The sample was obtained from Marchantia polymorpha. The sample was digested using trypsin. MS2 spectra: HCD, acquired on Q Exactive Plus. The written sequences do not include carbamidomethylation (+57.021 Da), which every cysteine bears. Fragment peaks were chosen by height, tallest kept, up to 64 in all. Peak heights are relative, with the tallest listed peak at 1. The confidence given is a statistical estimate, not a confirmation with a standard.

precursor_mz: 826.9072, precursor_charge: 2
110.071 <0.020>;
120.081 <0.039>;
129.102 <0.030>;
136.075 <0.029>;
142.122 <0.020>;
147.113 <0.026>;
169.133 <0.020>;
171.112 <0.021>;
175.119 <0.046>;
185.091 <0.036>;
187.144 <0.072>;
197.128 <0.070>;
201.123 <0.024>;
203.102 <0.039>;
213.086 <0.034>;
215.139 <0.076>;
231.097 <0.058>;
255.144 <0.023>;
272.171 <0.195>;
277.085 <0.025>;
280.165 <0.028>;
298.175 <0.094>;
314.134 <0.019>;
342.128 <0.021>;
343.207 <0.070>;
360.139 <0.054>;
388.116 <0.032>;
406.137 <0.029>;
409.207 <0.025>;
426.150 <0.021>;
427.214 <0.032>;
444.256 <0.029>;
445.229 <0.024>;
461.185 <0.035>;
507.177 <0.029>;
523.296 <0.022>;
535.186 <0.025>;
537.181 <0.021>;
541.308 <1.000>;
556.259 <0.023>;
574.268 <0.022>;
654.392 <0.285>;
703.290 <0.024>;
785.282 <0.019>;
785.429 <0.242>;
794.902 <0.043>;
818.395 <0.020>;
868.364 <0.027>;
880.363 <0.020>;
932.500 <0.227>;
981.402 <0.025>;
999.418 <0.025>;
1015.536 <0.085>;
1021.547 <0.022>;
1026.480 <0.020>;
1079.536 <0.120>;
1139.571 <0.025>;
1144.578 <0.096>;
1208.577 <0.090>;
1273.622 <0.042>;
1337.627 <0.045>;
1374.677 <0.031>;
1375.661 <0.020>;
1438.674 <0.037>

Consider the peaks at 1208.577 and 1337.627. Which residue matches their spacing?
The peaks are 129.050 apart, matching glutamate (E) with residue mass 129.043.

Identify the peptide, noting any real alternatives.
  LTTEEM[+15.9949]FMLPTAPR (0.99)

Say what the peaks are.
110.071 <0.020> unknown;
120.081 <0.039> immonium F;
129.102 <0.030> unknown;
136.075 <0.029> unknown;
142.122 <0.020> unknown;
147.113 <0.026> unknown;
169.133 <0.020> unknown;
171.112 <0.021> unknown;
175.119 <0.046> y1;
185.091 <0.036> int(TT-H2O);
187.144 <0.072> a2;
197.128 <0.070> b2-H2O;
201.123 <0.024> unknown;
203.102 <0.039> int(TT);
213.086 <0.034> int(TE-H2O);
215.139 <0.076> b2;
231.097 <0.058> int(TE);
255.144 <0.023> y2-NH3;
272.171 <0.195> y2;
277.085 <0.025> int(EM[+15.9949]);
280.165 <0.028> unknown;
298.175 <0.094> b3-H2O;
314.134 <0.019> unknown;
342.128 <0.021> int(TEE-H2O);
343.207 <0.070> y3;
360.139 <0.054> int(TEE);
388.116 <0.032> unknown;
406.137 <0.029> unknown;
409.207 <0.025> unknown;
426.150 <0.021> int(M[+15.9949]FM);
427.214 <0.032> b4-H2O;
444.256 <0.029> y4;
445.229 <0.024> b4;
461.185 <0.035> int(TTEE);
507.177 <0.029> int(TEEM[+15.9949]);
523.296 <0.022> y5-H2O;
535.186 <0.025> unknown;
537.181 <0.021> unknown;
541.308 <1.000> y5;
556.259 <0.023> b5-H2O;
574.268 <0.022> b5;
654.392 <0.285> y6;
703.290 <0.024> b6-H2O;
785.282 <0.019> unknown;
785.429 <0.242> y7;
794.902 <0.043> precursor-CH4SO²⁺;
818.395 <0.020> precursor-NH3²⁺;
868.364 <0.027> unknown;
880.363 <0.020> unknown;
932.500 <0.227> y8;
981.402 <0.025> b8-H2O;
999.418 <0.025> b8;
1015.536 <0.085> y9-CH4SO;
1021.547 <0.022> unknown;
1026.480 <0.020> unknown;
1079.536 <0.120> y9;
1139.571 <0.025> unknown;
1144.578 <0.096> y10-CH4SO;
1208.577 <0.090> y10;
1273.622 <0.042> y11-CH4SO;
1337.627 <0.045> y11;
1374.677 <0.031> y12-CH4SO;
1375.661 <0.020> unknown;
1438.674 <0.037> y12

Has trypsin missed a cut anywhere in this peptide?
Missed cleavages: none.

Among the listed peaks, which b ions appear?
b2, b4, b5 and b8.

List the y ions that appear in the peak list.
y1, y2, y3, y4, y5, y6, y7, y8, y9, y10, y11 and y12.

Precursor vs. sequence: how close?
The calculated m/z is 826.9048, so the error is +3.0 ppm.